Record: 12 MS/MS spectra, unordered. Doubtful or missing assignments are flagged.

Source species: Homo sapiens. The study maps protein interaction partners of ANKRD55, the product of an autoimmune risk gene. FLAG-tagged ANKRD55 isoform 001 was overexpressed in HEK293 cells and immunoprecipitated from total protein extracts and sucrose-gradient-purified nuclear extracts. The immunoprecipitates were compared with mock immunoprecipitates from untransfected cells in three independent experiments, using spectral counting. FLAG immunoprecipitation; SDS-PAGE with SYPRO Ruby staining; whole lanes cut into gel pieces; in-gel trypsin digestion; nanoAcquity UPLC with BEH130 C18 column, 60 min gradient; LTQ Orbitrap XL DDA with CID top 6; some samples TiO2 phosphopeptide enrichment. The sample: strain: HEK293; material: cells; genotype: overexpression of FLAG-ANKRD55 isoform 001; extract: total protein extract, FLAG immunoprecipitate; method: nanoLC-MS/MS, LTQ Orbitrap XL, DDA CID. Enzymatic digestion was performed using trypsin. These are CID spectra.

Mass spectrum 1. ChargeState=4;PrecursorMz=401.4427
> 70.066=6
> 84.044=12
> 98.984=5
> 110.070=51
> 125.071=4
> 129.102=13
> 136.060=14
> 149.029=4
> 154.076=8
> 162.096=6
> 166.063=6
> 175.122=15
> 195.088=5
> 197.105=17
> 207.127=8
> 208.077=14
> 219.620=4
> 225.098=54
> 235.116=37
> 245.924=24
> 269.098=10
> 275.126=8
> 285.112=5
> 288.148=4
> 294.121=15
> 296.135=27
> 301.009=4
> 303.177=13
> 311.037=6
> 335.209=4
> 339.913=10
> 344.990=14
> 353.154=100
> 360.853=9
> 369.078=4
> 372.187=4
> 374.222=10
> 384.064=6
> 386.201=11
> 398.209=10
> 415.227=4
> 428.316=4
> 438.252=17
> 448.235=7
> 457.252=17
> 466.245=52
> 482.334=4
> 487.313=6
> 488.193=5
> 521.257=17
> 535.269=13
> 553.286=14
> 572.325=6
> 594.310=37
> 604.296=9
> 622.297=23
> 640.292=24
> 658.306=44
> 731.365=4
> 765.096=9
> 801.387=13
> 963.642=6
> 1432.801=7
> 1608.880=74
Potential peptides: {"SHAGLSSAPHHM[+15.9949]AQR": 0.99}
Calculated mass: 1601.7481 Da | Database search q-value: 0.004 | Measured neutral mass: 1601.742 Da | Cleavage: one end was not made by the enzyme
Assignments: imm. P = 70.066; imm. Q-NH3 = 84.044; imm. H = 110.070; y(1) = 175.122; a(2) = 197.105; b(2) = 225.098; internal HH = 275.126; b(3) = 296.135; y(2) = 303.177; b(4) = 353.154; y(3) = 374.222; b(5)-H2O = 448.235; y(4)-CH4SO = 457.252; b(5) = 466.245; y(4) = 521.257; b(6)-H2O = 535.269; y(5)-CH4SO = 594.310; b(7)-H2O = 622.297; y(5) = 658.306; y(6)-CH4SO = 731.365

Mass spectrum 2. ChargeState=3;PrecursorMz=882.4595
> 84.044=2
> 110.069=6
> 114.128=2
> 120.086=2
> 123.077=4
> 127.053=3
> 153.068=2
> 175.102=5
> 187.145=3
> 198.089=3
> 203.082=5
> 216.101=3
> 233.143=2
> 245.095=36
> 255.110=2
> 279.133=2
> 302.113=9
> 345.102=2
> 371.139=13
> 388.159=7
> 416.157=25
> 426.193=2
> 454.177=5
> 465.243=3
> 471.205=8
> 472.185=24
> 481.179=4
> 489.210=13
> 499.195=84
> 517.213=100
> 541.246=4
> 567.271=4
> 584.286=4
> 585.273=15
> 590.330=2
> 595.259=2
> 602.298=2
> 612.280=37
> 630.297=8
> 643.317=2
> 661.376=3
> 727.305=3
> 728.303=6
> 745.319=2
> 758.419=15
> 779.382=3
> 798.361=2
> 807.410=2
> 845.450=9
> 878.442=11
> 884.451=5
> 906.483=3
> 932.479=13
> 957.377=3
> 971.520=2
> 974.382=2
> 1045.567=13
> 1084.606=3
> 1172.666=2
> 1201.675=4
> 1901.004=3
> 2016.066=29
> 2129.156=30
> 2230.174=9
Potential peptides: {"PGM[+15.9949]NTIDQGMAALKLGSTEVASNVPK": 0.40, "something else": 0.60}
Measured neutral mass: 2644.357 Da
Assignments: imm. E-H2O = 84.044; b(3) = 302.113; b(4) = 416.157; a(5) = 489.210; b(5)-H2O = 499.195; b(5) = 517.213; a(6) = 602.298; b(6)-H2O = 612.280; b(6) = 630.297; b(7)-H2O = 727.305; b(7)-NH3 = 728.303; b(7) = 745.319; b(15)++ = 779.382; y(19) = 1901.004; y(20) = 2016.066; y(21) = 2129.156; y(22) = 2230.174

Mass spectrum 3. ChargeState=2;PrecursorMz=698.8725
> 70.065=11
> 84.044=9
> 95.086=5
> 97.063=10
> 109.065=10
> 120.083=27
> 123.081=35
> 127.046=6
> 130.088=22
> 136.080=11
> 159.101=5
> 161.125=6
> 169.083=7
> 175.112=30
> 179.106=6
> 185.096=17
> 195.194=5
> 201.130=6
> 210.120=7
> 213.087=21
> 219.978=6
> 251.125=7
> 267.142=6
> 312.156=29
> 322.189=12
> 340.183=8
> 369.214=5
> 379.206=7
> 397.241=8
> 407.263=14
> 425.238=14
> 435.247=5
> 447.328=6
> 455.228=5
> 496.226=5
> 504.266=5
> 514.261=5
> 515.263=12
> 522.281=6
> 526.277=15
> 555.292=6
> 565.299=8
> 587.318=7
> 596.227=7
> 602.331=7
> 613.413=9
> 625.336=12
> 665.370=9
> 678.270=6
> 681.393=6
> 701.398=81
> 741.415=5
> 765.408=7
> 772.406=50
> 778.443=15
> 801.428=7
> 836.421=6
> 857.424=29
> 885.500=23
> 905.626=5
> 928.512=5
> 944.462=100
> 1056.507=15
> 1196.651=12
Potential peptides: unidentified
Measured neutral mass: 1395.730 Da

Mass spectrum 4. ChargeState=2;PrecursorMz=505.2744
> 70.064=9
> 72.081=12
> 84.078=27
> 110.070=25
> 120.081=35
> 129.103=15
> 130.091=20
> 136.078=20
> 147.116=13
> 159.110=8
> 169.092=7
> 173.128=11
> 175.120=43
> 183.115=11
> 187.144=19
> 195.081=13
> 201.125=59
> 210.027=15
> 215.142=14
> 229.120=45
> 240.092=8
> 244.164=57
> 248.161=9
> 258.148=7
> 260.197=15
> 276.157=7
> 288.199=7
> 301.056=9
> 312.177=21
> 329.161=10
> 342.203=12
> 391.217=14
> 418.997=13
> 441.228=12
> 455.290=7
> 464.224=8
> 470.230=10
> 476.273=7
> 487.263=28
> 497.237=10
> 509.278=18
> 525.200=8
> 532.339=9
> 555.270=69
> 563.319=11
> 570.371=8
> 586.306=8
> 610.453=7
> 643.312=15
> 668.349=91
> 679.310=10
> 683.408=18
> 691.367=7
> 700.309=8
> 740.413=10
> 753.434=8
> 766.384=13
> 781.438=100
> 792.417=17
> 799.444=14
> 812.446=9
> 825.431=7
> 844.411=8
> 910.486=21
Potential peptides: {"DLLINEHR": 0.70, "VEILNEHR": 0.15}
More than one peptide fits the precursor and some of the fragments.
Measured neutral mass: 1008.534 Da
Assignments under the best match: imm. H = 110.070; y(1) = 175.120; a(2) = 201.125; b(2) = 229.120; y(2) = 312.177; b(3) = 342.203; y(6)++ = 391.217; y(3) = 441.228; b(4) = 455.290; y(4) = 555.270; y(5) = 668.349; y(6) = 781.438

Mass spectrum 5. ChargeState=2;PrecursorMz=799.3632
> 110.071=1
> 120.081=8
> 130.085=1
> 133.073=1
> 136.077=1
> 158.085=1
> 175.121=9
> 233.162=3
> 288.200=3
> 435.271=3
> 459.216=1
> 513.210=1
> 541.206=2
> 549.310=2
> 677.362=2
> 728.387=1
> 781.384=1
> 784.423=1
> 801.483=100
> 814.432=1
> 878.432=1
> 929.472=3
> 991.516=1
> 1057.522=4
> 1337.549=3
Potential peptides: {"FIC[+47.9847]EQDHQNFLR": 0.85, "something else": 0.15}
Calculated mass: 1596.6991 Da | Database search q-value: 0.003 | Measured neutral mass: 1596.712 Da
Assignments: imm. H = 110.071; imm. F = 120.081; y(1) = 175.121; a(2) = 233.162; y(2) = 288.200; y(3) = 435.271; b(4) = 541.206; y(4) = 549.310; y(5) = 677.362; y(6) = 814.432; y(7) = 929.472; y(8) = 1057.522; y(10) = 1337.549

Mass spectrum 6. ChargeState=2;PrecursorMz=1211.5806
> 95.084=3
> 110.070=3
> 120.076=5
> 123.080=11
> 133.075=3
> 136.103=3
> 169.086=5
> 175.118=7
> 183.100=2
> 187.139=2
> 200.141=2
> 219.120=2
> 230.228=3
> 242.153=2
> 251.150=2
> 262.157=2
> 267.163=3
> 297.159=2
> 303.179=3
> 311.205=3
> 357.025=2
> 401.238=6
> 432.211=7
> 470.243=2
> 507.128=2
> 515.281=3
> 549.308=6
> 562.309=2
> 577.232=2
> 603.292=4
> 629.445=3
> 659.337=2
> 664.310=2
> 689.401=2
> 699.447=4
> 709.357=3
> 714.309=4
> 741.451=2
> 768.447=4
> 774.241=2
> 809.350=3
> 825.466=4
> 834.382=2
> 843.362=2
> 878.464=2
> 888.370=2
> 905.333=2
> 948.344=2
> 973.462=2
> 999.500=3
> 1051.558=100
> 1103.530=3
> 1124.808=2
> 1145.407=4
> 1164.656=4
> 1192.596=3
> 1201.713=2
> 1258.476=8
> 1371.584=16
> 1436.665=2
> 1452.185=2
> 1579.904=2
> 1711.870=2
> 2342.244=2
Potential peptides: {"VFIM[+15.9949]DNC[+47.9847]EELIPEYLNFIR": 0.35, "something else": 0.65}
Measured neutral mass: 2421.147 Da
Assignments: y(1) = 175.118; y(4) = 549.308; y(6) = 825.466; y(8) = 1051.558; b(9) = 1145.407; y(9) = 1164.656; b(10) = 1258.476; b(11) = 1371.584

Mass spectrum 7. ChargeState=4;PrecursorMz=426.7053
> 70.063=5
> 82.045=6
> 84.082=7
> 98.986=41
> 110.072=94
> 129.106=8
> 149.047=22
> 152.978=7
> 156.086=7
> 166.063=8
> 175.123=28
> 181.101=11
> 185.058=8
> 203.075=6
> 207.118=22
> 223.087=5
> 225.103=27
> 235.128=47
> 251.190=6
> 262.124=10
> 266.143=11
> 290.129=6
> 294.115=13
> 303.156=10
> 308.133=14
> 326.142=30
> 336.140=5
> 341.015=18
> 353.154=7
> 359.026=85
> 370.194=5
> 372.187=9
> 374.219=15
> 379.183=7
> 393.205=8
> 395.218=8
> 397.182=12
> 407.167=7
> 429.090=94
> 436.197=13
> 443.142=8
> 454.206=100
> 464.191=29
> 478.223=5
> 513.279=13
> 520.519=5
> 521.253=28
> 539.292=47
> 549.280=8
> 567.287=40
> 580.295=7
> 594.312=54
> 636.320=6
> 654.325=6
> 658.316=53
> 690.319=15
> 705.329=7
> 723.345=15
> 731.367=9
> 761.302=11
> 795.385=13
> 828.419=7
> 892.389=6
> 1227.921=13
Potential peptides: {"TSHAGLSSAPHHM[+15.9949]AQR": 0.99}
Calculated mass: 1702.7958 Da | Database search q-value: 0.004 | Measured neutral mass: 1702.792 Da | Cleavage: one end was not made by the enzyme
Assignments: imm. P = 70.063; imm. H = 110.072; b(3)-H2O = 308.133; b(3) = 326.142; y(3) = 374.219; b(4) = 397.182; b(5)-H2O = 436.197; b(5) = 454.206; y(4) = 521.253; a(6) = 539.292; b(6)-H2O = 549.280; b(6) = 567.287; y(5)-CH4SO = 594.312; b(7)-H2O = 636.320; b(7) = 654.325; y(5) = 658.316; b(8)-H2O = 723.345; y(6)-CH4SO = 731.367

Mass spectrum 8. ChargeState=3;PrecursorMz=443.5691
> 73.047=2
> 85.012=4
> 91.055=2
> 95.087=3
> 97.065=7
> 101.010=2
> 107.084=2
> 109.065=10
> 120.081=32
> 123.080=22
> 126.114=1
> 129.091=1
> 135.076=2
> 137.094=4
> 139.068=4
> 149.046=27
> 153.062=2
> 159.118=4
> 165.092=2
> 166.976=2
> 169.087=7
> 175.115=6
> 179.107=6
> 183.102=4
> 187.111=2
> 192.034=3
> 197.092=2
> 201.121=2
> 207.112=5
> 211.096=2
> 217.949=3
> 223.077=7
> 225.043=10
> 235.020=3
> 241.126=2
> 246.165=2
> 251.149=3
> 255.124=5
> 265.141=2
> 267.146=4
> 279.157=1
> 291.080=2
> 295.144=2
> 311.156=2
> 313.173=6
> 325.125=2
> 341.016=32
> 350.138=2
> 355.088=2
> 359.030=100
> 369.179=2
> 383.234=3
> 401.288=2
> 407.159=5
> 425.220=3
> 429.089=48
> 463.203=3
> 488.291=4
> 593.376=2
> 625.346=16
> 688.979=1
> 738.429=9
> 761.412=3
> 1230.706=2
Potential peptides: {"AGFSDIIHELAR": 0.50, "something else": 0.50}
Measured neutral mass: 1327.685 Da
Assignments: imm. F = 120.081; y(5)++ = 313.173; y(4) = 488.291; y(5) = 625.346; y(6) = 738.429

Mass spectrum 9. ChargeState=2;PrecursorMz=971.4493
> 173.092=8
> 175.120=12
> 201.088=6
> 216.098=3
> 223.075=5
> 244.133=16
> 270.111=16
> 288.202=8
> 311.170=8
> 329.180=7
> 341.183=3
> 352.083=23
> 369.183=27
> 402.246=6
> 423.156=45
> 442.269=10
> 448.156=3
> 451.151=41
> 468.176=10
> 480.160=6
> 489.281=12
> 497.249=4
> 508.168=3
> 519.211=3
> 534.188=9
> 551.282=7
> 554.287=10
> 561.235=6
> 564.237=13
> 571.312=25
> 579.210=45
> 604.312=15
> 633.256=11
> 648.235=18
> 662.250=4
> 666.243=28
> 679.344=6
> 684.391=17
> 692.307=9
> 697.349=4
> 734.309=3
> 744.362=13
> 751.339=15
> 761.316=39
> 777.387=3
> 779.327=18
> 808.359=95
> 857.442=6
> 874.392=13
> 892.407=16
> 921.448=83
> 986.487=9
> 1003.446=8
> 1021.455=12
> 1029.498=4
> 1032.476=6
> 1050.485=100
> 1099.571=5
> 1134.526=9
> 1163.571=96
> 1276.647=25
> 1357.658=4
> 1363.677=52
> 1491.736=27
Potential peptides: {"AEC[+47.9847]VQSLLELGM[+15.9949]DSNLR": 0.90}
Calculated mass: 1940.8819 Da | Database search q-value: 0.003 | Measured neutral mass: 1940.884 Da
Assignments: a(2) = 173.092; y(1) = 175.120; b(2) = 201.088; internal QS = 216.098; y(2) = 288.202; internal QSL-H2O = 311.170; internal QSL = 329.180; b(3) = 352.083; y(3) = 402.246; a(4) = 423.156; internal QSLL = 442.269; b(4) = 451.151; y(4) = 489.281; internal EC[+47.9847]VQ = 508.168; b(5) = 579.210; y(5) = 604.312; b(6)-H2O = 648.235; b(6) = 666.243; y(6)-NH3 = 734.309; y(7)-CH4SO = 744.362; y(6) = 751.339; b(7)-H2O = 761.316; b(7) = 779.327; y(7) = 808.359; b(8)-H2O = 874.392; b(8) = 892.407; y(8) = 921.448; y(9)-CH4SO = 986.487; b(9)-H2O = 1003.446; b(9) = 1021.455; y(9)-H2O = 1032.476; y(9) = 1050.485; y(10)-CH4SO = 1099.571; b(10) = 1134.526; y(10) = 1163.571; y(11) = 1276.647; y(12) = 1363.677; y(13) = 1491.736

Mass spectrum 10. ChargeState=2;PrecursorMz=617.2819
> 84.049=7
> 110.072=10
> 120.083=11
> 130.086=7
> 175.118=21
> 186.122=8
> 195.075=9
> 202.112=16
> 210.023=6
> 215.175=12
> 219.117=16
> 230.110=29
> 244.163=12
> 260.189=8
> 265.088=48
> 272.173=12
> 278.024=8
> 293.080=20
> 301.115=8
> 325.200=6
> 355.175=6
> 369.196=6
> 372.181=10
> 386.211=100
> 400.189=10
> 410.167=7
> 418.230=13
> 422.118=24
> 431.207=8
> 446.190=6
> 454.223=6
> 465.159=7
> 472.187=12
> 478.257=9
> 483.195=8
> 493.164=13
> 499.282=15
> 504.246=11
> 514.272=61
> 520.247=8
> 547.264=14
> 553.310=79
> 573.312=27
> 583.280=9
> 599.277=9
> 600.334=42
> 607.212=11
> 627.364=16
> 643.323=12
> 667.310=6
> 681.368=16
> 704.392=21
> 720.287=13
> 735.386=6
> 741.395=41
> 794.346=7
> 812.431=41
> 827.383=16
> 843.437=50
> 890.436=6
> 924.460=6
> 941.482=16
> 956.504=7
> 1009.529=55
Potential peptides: {"M[+31.9898]EEANIQPNR": 0.85, "something else": 0.15}
Calculated mass: 1232.5455 Da | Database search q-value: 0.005 | Measured neutral mass: 1232.549 Da
Assignments: y(1) = 175.118; a(2) = 265.088; b(2) = 293.080; y(3) = 386.211; b(3) = 422.118; b(4) = 493.164; y(4) = 514.272; b(5) = 607.212; y(5) = 627.364; b(6) = 720.287; y(6) = 741.395; y(7) = 812.431; y(8)-NH3 = 924.460; y(8) = 941.482

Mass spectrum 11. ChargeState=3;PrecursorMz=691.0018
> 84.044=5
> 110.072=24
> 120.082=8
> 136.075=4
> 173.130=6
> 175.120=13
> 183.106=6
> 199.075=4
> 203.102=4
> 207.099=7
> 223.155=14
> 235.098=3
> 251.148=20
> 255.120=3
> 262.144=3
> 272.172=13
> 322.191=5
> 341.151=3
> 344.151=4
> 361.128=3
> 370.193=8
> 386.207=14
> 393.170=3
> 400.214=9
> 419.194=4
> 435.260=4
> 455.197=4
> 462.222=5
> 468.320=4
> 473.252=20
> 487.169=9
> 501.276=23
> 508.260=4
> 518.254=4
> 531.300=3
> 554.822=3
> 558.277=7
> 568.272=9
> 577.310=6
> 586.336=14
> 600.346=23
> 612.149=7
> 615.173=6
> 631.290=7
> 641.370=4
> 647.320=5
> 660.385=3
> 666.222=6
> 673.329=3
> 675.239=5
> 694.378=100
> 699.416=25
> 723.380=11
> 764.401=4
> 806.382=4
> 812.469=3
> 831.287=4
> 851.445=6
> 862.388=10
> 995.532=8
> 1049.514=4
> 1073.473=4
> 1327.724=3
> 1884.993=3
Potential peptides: {"HLHN[+0.9840]PSSGQNFQHLSPNR": 0.45, "HLHNPSSGQ[+0.9840]NFQHLSPNR": 0.20, "HLHNPSSGQN[+0.9840]FQHLSPNR": 0.20, "something else": 0.15}
Same sequence; the site is what is uncertain.
Measured neutral mass: 2069.984 Da
Assignments under the best match: imm. Q-NH3 = 84.044; imm. H = 110.072; imm. F = 120.082; y(1) = 175.120; a(2) = 223.155; b(2) = 251.148; b(3)-H2O = 370.193; y(4) = 473.252; y(5) = 586.336; y(6) = 723.380; y(7) = 851.445; b(10) = 1073.473

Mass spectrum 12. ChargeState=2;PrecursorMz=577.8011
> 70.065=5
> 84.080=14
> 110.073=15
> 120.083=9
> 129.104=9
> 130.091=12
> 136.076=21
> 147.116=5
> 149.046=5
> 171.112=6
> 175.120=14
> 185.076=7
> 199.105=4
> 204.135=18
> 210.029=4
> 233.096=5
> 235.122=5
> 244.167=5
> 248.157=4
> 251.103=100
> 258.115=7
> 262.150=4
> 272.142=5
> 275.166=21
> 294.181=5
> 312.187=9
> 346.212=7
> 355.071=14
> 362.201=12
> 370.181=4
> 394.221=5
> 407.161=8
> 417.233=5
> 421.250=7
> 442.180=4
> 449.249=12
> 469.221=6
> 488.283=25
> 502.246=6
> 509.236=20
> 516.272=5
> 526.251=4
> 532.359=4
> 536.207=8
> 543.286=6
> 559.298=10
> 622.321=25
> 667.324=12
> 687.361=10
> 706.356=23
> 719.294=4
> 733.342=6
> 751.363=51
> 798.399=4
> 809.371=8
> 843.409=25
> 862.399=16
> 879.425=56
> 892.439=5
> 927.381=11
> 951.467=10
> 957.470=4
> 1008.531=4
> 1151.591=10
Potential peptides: {"TPLHW[+31.9898]AAAAGK": 0.90}
Calculated mass: 1153.5880 Da | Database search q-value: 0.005 | Measured neutral mass: 1153.588 Da
Assignments: imm. P = 70.065; imm. K-NH3 = 84.080; imm. H = 110.073; y(1) = 147.116; a(2) = 171.112; b(2) = 199.105; y(2) = 204.135; b(3)-H2O = 294.181; b(3) = 312.187; y(4) = 346.212; b(4) = 449.249; internal LHW[+31.9898] = 469.221; y(6) = 488.283; b(5) = 667.324; y(7) = 706.356; y(8) = 843.409; b(9) = 951.467